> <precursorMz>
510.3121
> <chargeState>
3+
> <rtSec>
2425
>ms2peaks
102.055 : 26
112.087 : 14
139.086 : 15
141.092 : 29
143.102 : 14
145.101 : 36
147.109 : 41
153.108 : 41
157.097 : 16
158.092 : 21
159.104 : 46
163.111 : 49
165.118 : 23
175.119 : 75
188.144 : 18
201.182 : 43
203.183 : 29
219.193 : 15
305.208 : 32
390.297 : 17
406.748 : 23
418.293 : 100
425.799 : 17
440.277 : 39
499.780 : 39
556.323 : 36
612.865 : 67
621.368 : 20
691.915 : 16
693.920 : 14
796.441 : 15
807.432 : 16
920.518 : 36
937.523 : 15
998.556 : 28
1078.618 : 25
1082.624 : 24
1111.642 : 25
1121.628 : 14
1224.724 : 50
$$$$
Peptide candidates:
#1 (+304.21)-LLGEIM(+15.99)TK(+304.21) - 0.45
Peak identities: 499.780 = y6^2; 556.323 = y7^2; 998.556 = y6; 102.055 = immonium E; 1111.642 = y7; 1078.618 = b7; 406.748 = y4^2

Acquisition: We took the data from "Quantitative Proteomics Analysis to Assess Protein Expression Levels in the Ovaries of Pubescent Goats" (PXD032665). The biological source of the sample is Capra hircus. The sample: strain: Anhui white goat; material: ovary; itraq mix: prepubertal and pubertal ovaries. Digestion enzyme: trypsin. MS used: Q Exactive HF.